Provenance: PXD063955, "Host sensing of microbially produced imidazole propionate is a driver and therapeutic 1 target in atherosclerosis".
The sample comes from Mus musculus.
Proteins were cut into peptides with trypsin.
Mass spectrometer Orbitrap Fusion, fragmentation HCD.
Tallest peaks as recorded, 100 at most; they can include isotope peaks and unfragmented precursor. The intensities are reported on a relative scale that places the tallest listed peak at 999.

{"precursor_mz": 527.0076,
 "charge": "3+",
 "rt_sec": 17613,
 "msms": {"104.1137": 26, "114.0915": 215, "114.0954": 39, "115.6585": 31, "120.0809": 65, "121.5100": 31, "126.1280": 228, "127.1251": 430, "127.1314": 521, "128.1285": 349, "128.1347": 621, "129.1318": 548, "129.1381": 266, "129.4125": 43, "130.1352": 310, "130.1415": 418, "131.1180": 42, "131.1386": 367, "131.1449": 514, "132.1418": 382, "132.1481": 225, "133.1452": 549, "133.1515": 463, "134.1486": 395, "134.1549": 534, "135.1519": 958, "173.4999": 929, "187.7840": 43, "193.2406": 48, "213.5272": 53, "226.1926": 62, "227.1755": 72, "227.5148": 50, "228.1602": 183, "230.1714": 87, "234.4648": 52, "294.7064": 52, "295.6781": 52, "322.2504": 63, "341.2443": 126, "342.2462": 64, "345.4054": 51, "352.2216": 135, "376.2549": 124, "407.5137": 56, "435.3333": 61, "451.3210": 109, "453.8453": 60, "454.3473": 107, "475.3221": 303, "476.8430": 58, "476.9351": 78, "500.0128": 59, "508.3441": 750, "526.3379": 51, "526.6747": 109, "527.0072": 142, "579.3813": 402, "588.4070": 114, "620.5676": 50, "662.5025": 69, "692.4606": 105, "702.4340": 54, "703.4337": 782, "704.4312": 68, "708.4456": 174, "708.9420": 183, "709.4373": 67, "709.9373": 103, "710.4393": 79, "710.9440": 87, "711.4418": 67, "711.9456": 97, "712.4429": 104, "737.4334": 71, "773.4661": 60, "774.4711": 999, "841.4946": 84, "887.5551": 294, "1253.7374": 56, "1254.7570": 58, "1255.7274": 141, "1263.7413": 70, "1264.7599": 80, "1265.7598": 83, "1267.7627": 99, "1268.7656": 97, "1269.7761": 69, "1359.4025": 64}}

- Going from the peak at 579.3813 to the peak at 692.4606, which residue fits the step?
  The residue mass of leucine or isoleucine (L/I) is 113.0841, which matches the gap of 113.0793.

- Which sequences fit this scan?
  [TMTpro]-AVLDALLAGK[TMTpro] (almost certain)

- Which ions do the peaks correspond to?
  y1 (451.3210); y2 (508.3441); y3 (579.3813); y4 (692.4606); b1 (376.2549); b2 (475.3221); b3 (588.4070); b4 (703.4337); b5 (774.4711); b6 (887.5551); p^3 (527.0072); internal LL (227.1755); reporter (126.1280); reporter (127.1251); reporter (127.1314); reporter (128.1285); reporter (128.1347); reporter (129.1318); reporter (129.1381); reporter (130.1352); reporter (130.1415); reporter (131.1386); reporter (131.1449); reporter (132.1418); reporter (132.1481); reporter (133.1452); reporter (133.1515); reporter (134.1486); reporter (134.1549); reporter (135.1519); b4 iso1 (704.4312)

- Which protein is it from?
  Microtubule-associated protein 1S (Map1s, Q8C052), residues 905 to 914.